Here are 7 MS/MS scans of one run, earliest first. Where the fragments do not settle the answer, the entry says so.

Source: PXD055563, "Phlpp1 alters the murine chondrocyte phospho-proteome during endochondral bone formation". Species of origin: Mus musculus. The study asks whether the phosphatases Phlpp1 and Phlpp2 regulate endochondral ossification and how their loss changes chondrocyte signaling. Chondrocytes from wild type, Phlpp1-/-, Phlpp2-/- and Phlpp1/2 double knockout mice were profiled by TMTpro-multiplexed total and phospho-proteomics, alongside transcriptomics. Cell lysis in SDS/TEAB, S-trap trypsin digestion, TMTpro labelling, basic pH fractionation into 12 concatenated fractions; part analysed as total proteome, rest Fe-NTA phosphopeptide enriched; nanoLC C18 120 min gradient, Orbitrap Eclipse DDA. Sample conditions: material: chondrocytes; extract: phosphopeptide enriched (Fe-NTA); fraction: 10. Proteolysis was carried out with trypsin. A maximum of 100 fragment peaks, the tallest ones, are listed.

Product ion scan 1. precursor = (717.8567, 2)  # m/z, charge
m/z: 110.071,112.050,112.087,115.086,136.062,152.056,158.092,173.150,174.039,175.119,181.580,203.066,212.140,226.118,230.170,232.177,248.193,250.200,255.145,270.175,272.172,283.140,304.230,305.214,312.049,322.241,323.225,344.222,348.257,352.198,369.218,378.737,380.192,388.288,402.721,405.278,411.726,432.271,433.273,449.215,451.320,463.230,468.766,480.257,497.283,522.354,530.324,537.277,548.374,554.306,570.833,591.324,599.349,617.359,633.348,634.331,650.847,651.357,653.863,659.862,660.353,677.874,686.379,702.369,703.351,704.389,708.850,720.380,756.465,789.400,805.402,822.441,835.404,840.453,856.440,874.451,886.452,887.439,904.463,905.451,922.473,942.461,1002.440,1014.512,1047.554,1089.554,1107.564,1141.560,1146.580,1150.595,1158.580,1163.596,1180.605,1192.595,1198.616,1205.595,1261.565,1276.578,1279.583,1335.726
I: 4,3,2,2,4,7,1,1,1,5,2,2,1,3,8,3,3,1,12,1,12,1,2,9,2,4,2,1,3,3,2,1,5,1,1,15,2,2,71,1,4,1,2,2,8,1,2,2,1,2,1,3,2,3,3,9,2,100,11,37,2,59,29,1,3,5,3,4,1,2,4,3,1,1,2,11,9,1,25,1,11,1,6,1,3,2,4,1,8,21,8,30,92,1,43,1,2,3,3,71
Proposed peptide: (tmtpro)-QPSS(ph)PGPQPR
Probability correct: 0.98
Elemental formula: C52[13C]7H97N16[15N]2O21P | Protein: Alpha-1-syntrophin (Snta1, Q61234) | Protein positions: 192-201 | Taxon: Mus musculus | Stretches of unproven order: P7-Q8
Peak assignments:
ion	m/z
imm(R-NH3)	112.087
y_1-NH3	158.092
y_1	175.119
y_2-NH3	255.145
y_2	272.172
int GPQ	283.140
tag ion	305.214
int PGPQ	380.192
a_1	405.278
b_1	433.273
y_4-NH3	480.257
y_4	497.283
b_2	530.324
y_5-NH3	537.277
y_5	554.306
b_3-H2O	599.349
b_3	617.359
y_6-NH3	634.331
y_6	651.357
b_4-H3PO4	686.379
precursor-H2O++	708.850
y_7-H3PO4	720.380
b_6-H3PO4	840.453
y_9-H3PO4	904.463
y_9	1002.440

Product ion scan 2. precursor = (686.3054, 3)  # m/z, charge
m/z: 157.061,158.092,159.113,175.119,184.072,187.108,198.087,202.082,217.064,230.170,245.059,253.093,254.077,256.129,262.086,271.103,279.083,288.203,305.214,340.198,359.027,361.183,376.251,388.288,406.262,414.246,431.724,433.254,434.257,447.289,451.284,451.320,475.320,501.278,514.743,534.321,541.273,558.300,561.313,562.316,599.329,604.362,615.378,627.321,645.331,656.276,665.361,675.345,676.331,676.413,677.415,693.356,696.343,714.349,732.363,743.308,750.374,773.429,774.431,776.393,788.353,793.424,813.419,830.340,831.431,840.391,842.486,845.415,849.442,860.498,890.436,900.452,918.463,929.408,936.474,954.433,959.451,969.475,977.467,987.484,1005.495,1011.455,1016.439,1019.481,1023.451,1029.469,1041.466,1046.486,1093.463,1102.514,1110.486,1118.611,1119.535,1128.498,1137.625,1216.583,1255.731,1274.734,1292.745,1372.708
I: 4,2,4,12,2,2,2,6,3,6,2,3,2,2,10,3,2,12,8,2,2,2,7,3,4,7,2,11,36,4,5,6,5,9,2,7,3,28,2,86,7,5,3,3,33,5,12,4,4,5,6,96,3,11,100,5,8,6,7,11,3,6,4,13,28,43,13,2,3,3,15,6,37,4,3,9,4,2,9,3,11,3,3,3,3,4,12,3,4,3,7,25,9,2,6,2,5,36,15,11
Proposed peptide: (tmtpro)-EQMM(ox)NSSVSSGSGS(ph)LR
Probability correct: 0.85
Other candidates: (tmtpro)-EQMM(ox)NSSVSSGS(ph)GSLR (0.10)
Elemental formula: C71[13C]7H135N22[15N]2O34PS2 | Protein: Disks large homolog 1 (Dlg1, Q811D0) | Protein positions: 562-577 | Taxon: Mus musculus | Stretches of unproven order: G11-S14
Peak assignments, assuming the first:
ion	m/z
y_1-NH3	158.092
int SV-CO	159.113
y_1	175.119
int NS-H2O	184.072
int SV	187.108
int NS	202.082
int M(ox)N	262.086
int MM(ox)	279.083
y_2	288.203
tag ion	305.214
a_1	406.262
y_4-H3PO4	414.246
b_1	434.257
y_5-H3PO4	501.278
a_2	534.321
y_6-H3PO4	558.300
b_2	562.316
y_7-H3PO4	645.331
y_6	656.276
a_3	665.361
b_3-H2O	675.345
b_3-NH3	676.331
b_3	693.356
y_8-H3PO4	732.363
y_7	743.308
b_4-CH4SO	776.393
y_8	830.340
y_9-H3PO4	831.431
b_4	840.391
b_5-CH4SO	890.436
y_10-H3PO4	918.463
y_9	929.408
b_5	954.433
b_6-CH4SO	977.467
y_11-H3PO4	1005.495
y_10	1016.439
b_6-H2O	1023.451
b_6	1041.466
b_7-H2O	1110.486
y_12-H3PO4	1119.535
b_7	1128.498

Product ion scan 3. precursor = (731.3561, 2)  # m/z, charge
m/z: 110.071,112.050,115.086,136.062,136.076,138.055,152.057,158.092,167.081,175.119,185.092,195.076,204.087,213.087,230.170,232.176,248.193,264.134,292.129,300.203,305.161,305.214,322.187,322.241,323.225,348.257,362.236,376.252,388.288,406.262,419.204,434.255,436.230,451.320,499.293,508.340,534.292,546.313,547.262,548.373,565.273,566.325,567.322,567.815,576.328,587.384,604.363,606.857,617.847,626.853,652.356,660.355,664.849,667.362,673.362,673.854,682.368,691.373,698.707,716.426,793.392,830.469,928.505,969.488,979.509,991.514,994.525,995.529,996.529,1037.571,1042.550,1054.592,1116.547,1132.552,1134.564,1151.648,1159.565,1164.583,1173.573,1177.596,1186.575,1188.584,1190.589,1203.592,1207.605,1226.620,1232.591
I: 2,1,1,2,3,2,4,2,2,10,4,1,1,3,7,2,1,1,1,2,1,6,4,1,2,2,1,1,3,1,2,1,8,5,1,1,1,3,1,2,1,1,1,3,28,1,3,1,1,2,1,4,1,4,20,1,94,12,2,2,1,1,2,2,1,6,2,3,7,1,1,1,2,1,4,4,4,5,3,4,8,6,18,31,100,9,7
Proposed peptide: (ac)-ST(ph)PGK(tmtpro)ENFR
Probability correct: 0.65
Other candidates: (ac)-S(ph)TPGK(tmtpro)ENFR (0.30)
Protein: Importin subunit alpha-5 (Kpna1, Q60960) | Protein positions: 2-10 | Taxon: Mus musculus
Peak assignments, assuming the first:
ion	m/z
y_1-NH3	158.092
y_1	175.119
b_2-H3PO4	213.087
y_2-NH3	305.161
tag ion	305.214
y_2	322.187
y_3-NH3	419.204
y_3	436.230
y_5++	499.293
y_4-H2O	547.262
y_4	565.273
y_7-H2O++	567.322
y_7-NH3++	567.815
y_7++	576.328
int PGK(tmtpro)	587.384
y_8-H3PO4++	617.847
precursor-H3PO4++	682.368
int PGK(tmtpro)E	716.426
int PGK(tmtpro)EN	830.469
b_6-H3PO4	928.505
y_6-NH3	1037.571
b_7-H3PO4	1042.550
y_6	1054.592
y_7	1151.648

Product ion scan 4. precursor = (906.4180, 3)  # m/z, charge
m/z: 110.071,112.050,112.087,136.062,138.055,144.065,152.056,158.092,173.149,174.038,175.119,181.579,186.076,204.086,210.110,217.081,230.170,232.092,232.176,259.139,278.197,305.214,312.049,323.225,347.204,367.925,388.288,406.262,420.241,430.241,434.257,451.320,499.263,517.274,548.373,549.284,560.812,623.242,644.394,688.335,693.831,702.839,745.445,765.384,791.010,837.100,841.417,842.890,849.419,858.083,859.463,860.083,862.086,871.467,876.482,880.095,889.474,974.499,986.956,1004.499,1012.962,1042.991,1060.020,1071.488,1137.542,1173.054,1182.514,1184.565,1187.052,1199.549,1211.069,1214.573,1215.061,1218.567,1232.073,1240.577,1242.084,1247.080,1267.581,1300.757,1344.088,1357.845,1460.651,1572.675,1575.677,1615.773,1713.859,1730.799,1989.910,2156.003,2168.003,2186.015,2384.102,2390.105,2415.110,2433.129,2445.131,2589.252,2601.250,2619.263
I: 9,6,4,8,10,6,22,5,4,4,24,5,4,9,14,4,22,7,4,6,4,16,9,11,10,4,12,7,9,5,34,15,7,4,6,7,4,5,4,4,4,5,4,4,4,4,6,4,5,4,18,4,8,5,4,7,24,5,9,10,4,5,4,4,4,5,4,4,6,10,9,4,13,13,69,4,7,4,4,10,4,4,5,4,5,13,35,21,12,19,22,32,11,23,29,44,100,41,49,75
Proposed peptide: (tmtpro)-EPLTMHSDREDDTAS(ph)ISTATR
Probability correct: 0.40
Other candidates: (tmtpro)-EPLTMHSDREDDTASIST(ph)ATR (0.30); (tmtpro)-EPLTMHSDREDDT(ph)ASISTATR (0.20)
Protein: Kin of IRRE-like protein 1 (Kirrel1, Q80W68) | Protein positions: 578-598 | Taxon: Mus musculus
Peak assignments, assuming the first:
ion	m/z
imm(H)	110.071
imm(R-NH3)	112.087
y_1-NH3	158.092
y_1	175.119
y_2-NH3	259.139
tag ion	305.214
y_3	347.204
a_1	406.262
y_4-H2O	430.241
b_1	434.257
y_5-H2O	517.274
b_3	644.394
y_13-H3PO4++	702.839
b_4	745.445
b_5	876.482
y_9-H3PO4	889.474
y_10-H3PO4	1004.499
b_16-H3PO4++	1042.991
b_11	1615.773
b_12	1730.799
y_20-H3PO4	2186.015

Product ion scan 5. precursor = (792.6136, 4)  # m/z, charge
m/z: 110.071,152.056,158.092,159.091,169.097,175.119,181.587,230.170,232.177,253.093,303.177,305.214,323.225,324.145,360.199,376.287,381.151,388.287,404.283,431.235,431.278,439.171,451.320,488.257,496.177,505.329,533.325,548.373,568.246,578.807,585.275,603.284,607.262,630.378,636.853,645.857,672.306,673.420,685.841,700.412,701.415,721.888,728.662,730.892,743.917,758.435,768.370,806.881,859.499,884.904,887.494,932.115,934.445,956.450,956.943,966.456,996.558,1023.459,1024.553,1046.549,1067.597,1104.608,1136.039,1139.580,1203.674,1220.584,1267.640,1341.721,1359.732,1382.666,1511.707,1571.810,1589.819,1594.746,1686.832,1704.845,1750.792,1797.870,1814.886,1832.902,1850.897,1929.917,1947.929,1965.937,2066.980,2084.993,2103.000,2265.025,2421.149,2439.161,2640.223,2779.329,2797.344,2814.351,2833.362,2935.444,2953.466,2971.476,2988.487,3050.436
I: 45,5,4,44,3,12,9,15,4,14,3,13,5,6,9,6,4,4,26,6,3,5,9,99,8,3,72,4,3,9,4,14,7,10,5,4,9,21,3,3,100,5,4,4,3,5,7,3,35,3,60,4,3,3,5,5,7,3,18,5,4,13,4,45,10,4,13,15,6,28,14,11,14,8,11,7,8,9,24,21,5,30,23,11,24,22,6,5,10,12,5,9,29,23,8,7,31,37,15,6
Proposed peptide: (tmtpro)-VEPAWHDQDETSS(ph)VK(tmtpro)S(ph)DGAGGAR
Probability correct: 0.55
Other candidates: (tmtpro)-VEPAWHDQDETS(ph)SVK(tmtpro)S(ph)DGAGGAR (0.40)
Protein: La-related protein 1 (Larp1, Q6ZQ58) | Protein positions: 287-309 | Taxon: Mus musculus
Peak assignments, assuming the first:
ion	m/z
imm(H)	110.071
y_1-NH3	158.092
imm(W)	159.091
int PA	169.097
y_1	175.119
int HD	253.093
y_3	303.177
tag ion	305.214
int WH	324.145
y_4	360.199
a_1	376.287
int HDQ	381.151
b_1	404.283
y_5	431.235
int WHD	439.171
y_6	488.257
int HDQD	496.177
a_2	505.329
b_2	533.325
y_7-H2O	585.275
y_7	603.284
int PAWHD	607.262
b_3	630.378
y_8-H3PO4	672.306
a_4	673.420
y_11-H3PO4++	685.841
b_4	701.415
b_11++	806.881
a_5	859.499
b_13-H3PO4++	884.904
b_5	887.494
b_14-H3PO4++	934.445
a_6	996.558
y_17-H3PO4++	1023.459
b_6	1024.553
y_9-H3PO4	1104.608
b_7	1139.580
y_10-H3PO4	1203.674
b_8	1267.640
b_9	1382.666
b_10	1511.707
b_11-H2O	1594.746

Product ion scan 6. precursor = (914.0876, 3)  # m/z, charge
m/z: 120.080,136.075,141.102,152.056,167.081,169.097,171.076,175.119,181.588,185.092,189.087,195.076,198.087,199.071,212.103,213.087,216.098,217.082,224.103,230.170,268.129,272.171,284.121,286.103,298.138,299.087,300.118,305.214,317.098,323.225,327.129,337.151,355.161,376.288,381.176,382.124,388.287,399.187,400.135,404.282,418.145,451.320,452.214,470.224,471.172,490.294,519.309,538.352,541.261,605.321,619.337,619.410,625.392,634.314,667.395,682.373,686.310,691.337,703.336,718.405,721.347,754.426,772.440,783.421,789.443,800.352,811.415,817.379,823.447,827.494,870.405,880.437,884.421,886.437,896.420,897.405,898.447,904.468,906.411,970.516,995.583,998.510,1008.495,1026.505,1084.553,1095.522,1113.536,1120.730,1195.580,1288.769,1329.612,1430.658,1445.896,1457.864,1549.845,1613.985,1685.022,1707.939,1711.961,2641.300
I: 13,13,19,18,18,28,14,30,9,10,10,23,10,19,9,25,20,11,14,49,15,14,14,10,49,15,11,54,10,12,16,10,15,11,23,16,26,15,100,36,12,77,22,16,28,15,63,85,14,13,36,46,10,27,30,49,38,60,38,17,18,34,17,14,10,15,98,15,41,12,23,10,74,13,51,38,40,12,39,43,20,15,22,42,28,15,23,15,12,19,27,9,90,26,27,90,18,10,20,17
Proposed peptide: (tmtpro)-VDYESQSTDTQNFS(ph)SESK(tmtpro)
Probability correct: 0.95
Elemental formula: C100[13C]14H177N24[15N]4O47P | Protein: Insulin-like growth factor-binding protein 3 (Igfbp3, P47878) | Protein positions: 189-206 | Taxon: Mus musculus | Stretches of unproven order: T8-D9, Q11-S14
Peak assignments:
ion	m/z
imm(F)	120.080
imm(Y)	136.075
tag ion	305.214
a_1	376.288
b_1	404.282
y_1	451.320
y_5-H2O++	452.214
b_2	519.309
y_2	538.352
y_3	667.395
b_3	682.373
y_4	754.426
a_4	783.421
b_4	811.415
y_5-H3PO4	823.447
b_5-H2O	880.437
b_5	898.447
y_6-H3PO4	970.516
a_6	998.510
b_6-H2O	1008.495
b_6	1026.505
y_7-H3PO4	1084.553
b_7-H2O	1095.522
b_7	1113.536
b_9	1329.612
b_10	1430.658

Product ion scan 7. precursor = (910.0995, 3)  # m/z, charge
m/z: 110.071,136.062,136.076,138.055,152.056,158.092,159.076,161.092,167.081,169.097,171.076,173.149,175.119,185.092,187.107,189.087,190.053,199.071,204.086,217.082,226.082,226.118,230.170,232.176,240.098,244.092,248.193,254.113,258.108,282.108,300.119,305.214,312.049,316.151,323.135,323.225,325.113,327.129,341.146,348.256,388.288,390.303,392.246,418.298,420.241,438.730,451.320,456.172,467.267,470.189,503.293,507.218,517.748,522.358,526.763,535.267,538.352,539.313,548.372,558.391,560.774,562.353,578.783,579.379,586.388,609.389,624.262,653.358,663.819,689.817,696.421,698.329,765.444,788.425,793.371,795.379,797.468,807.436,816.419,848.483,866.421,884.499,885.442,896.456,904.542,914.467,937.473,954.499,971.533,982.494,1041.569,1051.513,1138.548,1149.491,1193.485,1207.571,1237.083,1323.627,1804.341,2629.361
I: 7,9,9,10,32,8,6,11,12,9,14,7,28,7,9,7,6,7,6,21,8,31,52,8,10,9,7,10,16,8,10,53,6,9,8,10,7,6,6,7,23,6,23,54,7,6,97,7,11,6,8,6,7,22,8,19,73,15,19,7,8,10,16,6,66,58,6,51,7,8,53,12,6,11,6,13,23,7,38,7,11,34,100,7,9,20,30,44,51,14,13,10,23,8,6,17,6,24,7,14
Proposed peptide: (tmtpro)-SFNYS(ph)PSSSTSEVSSTSASK(tmtpro)
Probability correct: 0.98
Elemental formula: C100[13C]14H181N24[15N]4O46P | Protein: Regulation of nuclear pre-mRNA domain-containing protein 2 (Rprd2, Q6NXI6) | Protein positions: 608-627 | Taxon: Mus musculus | Stretches of unproven order: S5-V13
Peak assignments:
ion	m/z
imm(Y)	136.076
tag ion	305.214
int SEV	316.151
b_1	392.246
y_1	451.320
y_2	538.352
b_2	539.313
y_3	609.389
b_3	653.358
y_4	696.421
a_4	788.425
y_5	797.468
b_4	816.419
y_6	884.499
b_5-H3PO4	885.442
y_7-NH3	954.499
y_7	971.533
b_6-H3PO4	982.494
b_7-H2O	1149.491